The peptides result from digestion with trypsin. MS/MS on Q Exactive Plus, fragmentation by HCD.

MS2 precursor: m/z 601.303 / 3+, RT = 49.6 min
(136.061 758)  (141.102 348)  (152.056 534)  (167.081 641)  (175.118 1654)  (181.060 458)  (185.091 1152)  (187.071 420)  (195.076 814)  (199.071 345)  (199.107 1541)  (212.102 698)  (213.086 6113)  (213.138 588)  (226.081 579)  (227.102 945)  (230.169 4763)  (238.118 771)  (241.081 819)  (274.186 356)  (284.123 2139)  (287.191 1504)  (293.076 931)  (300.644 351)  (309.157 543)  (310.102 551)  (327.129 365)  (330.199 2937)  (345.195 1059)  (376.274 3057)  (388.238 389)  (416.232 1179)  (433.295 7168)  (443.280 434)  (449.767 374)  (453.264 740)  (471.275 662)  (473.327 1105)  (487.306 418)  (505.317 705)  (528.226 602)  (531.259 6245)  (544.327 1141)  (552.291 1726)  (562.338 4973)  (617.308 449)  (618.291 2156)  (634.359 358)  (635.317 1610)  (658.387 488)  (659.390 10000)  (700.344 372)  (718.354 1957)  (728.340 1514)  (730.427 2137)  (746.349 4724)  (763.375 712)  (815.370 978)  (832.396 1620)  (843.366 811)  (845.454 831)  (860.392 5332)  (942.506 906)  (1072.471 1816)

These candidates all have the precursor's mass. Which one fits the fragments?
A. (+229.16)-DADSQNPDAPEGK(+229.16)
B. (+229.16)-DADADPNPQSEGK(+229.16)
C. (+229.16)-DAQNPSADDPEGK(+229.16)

Candidate A: (+229.16)-DADSQNPDAPEGK(+229.16).

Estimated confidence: 0.99
Matched peaks:
ion	m/z
y1	376.274
y2	433.295
y3	562.338
y4	659.390
y4(2+)	330.199
y5	730.427
y6	845.454
y7	942.506
b1	345.195
b2	416.232
b3	531.259
b4	618.291
b5	746.349
b6	860.392
b8	1072.471
y3-H2O	544.327
b5-H2O	728.340
b6-NH3	843.366
a2	388.238
a5	718.354
a6	832.396
int. PD-CO	185.091
int. AD	187.071
int. PE-CO	199.107
int. NP	212.102
int. PD	213.086
int. PE	227.102
int. PDA	284.123
int. NPD	327.129
intact tag	230.169